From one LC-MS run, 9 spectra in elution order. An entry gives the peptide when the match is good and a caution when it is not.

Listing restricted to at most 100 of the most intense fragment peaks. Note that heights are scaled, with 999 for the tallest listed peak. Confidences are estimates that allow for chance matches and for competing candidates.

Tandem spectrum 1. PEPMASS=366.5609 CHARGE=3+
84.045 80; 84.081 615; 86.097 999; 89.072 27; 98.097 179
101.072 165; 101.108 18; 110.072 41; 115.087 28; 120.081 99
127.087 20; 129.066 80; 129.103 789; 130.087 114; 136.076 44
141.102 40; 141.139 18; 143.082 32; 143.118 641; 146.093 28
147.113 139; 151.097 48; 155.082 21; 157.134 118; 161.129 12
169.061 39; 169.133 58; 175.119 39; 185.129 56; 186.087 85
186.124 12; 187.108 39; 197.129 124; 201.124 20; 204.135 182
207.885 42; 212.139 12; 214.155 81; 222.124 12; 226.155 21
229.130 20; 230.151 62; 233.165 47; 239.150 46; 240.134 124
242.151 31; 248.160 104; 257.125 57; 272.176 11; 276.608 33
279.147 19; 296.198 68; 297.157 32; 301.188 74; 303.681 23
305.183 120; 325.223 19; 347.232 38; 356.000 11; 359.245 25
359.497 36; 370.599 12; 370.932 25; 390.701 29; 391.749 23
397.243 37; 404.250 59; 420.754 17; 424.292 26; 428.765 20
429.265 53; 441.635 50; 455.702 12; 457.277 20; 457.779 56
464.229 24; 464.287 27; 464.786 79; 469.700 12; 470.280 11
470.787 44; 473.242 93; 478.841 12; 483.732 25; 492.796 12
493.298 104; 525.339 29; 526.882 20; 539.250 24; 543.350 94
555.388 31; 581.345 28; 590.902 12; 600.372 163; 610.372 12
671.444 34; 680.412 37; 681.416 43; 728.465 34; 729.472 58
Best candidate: IAGQK[+57.0215]PVVTK - 70%
Explained peaks: 147.113 y1, 248.160 y2, 347.232 y3, 543.350 y5, 272.176 y5(2+), 728.465 y6, 428.765 y7(2+), 457.277 y8(2+), 492.796 y9(2+), 185.129 b2, 242.151 b3, 129.103 y1-H2O, 130.087 y1-NH3, 230.151 y2-H2O, 525.339 y5-H2O, 157.134 a2, 214.155 a3, 257.125 internal AGQ, 296.198 internal PVV, 397.243 internal PVVT, 84.045 imm Q-NH3, 84.081 imm K-NH3, 86.097 imm L/I, 101.072 imm Q, 101.108 imm K

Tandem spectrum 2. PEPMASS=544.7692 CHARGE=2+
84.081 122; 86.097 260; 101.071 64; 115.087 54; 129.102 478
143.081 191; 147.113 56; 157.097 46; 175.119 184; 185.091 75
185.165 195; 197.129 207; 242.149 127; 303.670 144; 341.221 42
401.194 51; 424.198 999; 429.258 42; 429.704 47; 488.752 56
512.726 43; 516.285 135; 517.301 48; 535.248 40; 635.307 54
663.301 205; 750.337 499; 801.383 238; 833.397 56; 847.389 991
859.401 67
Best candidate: AAVPSGAS[+27.9949]TGSR - 35% or AAVPSGASTGS[+27.9949]R - 35% or AAVPSGAST[+27.9949]GSR - 20%
Explained peaks for the first candidate: 175.119 y1, 535.248 y5, 663.301 y7, 750.337 y8, 847.389 y9, 424.198 y9(2+), 143.081 b2, 242.149 b3, 115.087 a2, 157.097 internal PS-CO, 185.091 internal PS, 197.129 internal VP

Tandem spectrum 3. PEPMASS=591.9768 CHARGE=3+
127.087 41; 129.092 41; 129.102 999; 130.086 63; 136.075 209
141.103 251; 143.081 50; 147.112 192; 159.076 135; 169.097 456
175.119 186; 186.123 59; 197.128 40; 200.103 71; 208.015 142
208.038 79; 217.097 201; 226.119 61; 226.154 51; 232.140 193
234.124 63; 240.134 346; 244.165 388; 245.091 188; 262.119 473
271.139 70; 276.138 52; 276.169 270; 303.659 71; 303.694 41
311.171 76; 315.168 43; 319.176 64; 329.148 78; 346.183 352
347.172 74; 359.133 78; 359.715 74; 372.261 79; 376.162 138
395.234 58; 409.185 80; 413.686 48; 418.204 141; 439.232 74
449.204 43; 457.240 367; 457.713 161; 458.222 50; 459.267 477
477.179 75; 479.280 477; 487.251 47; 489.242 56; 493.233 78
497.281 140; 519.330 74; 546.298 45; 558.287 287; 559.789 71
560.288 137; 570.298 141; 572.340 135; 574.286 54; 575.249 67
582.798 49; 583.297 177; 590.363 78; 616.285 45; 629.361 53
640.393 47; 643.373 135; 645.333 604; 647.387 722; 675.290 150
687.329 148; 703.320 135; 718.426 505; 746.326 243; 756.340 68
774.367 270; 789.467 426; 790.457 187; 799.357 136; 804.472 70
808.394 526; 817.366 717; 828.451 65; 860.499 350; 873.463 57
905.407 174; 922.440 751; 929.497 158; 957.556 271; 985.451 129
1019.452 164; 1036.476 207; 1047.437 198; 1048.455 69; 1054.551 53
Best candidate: [+43.0058]-SETKDAAAPAAAGAFKPK - 75%
Explained peaks: 147.112 y1, 244.165 y2, 372.261 y3, 519.330 y4, 590.363 y5, 647.387 y6, 718.426 y7, 359.715 y7(2+), 789.467 y8, 395.234 y8(2+), 860.499 y9, 957.556 y10, 479.280 y10(2+), 675.290 b6, 746.326 b7, 817.366 b8, 409.185 b8(2+), 457.713 b9(2+), 985.451 b10, 493.233 b10(2+), 129.102 y1-H2O, 130.086 y1-NH3, 226.154 y2-H2O, 329.148 b6-H2O(2+), 799.357 b8-H2O, 449.204 b9-NH3(2+), 200.103 internal AAG, 240.134 internal AAP, 271.139 internal AAAG, 311.171 internal AAAP, 315.168 internal KDA, 347.172 internal AGAF, 439.232 internal PAAAGA

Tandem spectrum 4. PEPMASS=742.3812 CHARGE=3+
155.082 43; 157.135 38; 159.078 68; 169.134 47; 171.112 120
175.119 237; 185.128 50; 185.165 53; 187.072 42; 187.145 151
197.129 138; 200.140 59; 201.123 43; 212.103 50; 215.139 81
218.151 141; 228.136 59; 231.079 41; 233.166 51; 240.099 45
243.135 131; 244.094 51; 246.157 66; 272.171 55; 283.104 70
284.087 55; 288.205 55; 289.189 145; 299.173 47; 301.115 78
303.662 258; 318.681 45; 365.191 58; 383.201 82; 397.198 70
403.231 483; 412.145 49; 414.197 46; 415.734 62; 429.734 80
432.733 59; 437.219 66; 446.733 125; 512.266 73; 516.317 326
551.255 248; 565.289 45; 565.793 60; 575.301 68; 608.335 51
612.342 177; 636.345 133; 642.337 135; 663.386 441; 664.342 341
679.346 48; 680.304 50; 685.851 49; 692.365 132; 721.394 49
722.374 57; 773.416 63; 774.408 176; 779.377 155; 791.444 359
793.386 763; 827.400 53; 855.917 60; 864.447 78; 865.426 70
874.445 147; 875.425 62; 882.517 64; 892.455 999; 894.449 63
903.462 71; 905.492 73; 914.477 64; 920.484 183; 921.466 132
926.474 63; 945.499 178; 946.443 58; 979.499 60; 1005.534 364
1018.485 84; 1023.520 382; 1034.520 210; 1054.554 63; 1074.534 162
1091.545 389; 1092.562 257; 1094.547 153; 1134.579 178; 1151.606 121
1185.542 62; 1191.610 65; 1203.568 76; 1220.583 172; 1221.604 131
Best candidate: no peptide assigned

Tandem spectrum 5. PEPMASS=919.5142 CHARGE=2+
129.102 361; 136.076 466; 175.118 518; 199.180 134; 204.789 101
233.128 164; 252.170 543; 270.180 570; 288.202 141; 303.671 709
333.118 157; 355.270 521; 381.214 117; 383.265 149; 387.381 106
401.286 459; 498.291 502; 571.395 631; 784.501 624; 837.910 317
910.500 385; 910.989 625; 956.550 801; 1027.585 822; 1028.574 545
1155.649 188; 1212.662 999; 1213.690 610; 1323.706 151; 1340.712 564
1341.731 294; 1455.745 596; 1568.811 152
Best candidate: [+27.9949]-KLLDQGQAGDNVGILLR - 90%
Explained peaks: 175.118 y1, 288.202 y2, 401.286 y3, 571.395 y5, 784.501 y7, 956.550 y9, 1027.585 y10, 1155.649 y11, 1212.662 y12, 1340.712 y13, 1455.745 y14, 270.180 b2, 383.265 b3, 498.291 b4, 1323.706 y13-NH3, 252.170 b2-H2O, 129.102 a1, 355.270 a3, 910.500 precursor-H2O(2+), 910.989 precursor-NH3(2+)

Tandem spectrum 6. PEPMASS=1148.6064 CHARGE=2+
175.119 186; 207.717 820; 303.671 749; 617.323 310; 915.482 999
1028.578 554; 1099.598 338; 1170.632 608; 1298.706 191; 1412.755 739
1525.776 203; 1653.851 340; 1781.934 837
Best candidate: none found

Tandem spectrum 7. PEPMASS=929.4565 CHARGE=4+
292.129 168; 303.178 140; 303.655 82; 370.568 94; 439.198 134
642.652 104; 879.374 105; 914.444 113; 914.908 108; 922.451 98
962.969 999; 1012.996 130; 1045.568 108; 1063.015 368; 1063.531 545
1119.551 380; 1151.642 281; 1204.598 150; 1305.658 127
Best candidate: TAEDYLGEPVTEAVITVPAYFNDSQRQATKDAGR as its M+2 isotope - 60%
Explained peaks: 303.178 y3, 914.444 y16(2+), 962.969 y17(2+), 1063.015 y19(2+), 1119.551 y20(2+), 1204.598 y22(2+), 879.374 b8

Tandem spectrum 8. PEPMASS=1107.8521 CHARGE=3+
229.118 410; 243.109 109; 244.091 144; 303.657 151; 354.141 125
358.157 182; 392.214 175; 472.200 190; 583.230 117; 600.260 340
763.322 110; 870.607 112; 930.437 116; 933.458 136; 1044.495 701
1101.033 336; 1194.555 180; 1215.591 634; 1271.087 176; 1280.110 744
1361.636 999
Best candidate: DIENQYETQITQIEH[+57.0215]EVSSSGQEVQSSAK - 20% or DIENQYETQITQIE[+57.0215]HEVSSSGQEVQSSAK - 10% or DIENQYETQITQIEHE[+57.0215]VSSSGQEVQSSAK - 10%
Explained peaks for the first candidate: 392.214 y4, 933.458 y9, 1194.555 y12, 1044.495 y19(2+), 1101.033 y20(2+), 1215.591 y22(2+), 1280.110 y23(2+), 1361.636 y24(2+), 229.118 b2, 358.157 b3, 472.200 b4, 600.260 b5, 763.322 b6, 1271.087 y23-H2O(2+), 583.230 b5-NH3, 243.109 internal NQ, 244.091 internal EN

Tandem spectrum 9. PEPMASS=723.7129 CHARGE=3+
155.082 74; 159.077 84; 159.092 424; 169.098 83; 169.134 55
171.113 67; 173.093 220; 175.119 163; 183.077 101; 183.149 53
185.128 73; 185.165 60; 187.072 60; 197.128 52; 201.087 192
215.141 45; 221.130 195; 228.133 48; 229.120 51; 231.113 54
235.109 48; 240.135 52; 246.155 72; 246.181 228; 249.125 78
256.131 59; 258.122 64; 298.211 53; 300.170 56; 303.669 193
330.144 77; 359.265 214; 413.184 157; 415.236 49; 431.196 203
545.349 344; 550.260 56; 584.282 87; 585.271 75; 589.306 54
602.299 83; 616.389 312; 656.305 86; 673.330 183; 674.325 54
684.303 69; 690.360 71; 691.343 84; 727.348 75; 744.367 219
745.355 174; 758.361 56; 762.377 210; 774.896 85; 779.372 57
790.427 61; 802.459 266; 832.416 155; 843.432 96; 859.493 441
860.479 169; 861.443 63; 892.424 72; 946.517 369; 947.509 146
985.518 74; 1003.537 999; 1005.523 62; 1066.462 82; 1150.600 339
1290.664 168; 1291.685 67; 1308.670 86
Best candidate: EAFSK[+57.0215]AAVGTFGSGWAWLVK - 60%
Explained peaks: 246.181 y2, 359.265 y3, 545.349 y4, 616.389 y5, 802.459 y6, 859.493 y7, 946.517 y8, 1003.537 y9, 1150.600 y10, 1308.670 y12, 201.087 b2, 691.343 b6, 762.377 b7, 861.443 b8, 985.518 y9-H2O, 1290.664 y12-H2O, 183.077 b2-H2O, 330.144 b3-H2O, 602.299 b5-H2O, 673.330 b6-H2O, 674.325 b6-NH3, 744.367 b7-H2O, 745.355 b7-NH3, 843.432 b8-H2O, 173.093 a2, 159.077 internal GT, 171.113 internal AV, 221.130 internal TF-CO, 228.133 internal AVG, 231.113 internal TF-H2O, 235.109 internal FS, 249.125 internal TF, 258.122 internal WA, 300.170 internal WL, 159.092 imm W

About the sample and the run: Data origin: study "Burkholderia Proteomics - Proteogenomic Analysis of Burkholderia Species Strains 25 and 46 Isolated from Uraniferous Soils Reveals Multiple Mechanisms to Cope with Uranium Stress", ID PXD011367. Source species: Burkholderia sp. H5.7(2011). Conditions of this sample: strain: SRS-46; genome: SAMN08567954; material: cells; treatment: uranyl nitrate; dose: 1000 µM uranium; time: 1 day; medium: 4 M medium with 0.04% yeast extract. Digestion of the proteins employed trypsin. The peptides were measured on Q Exactive.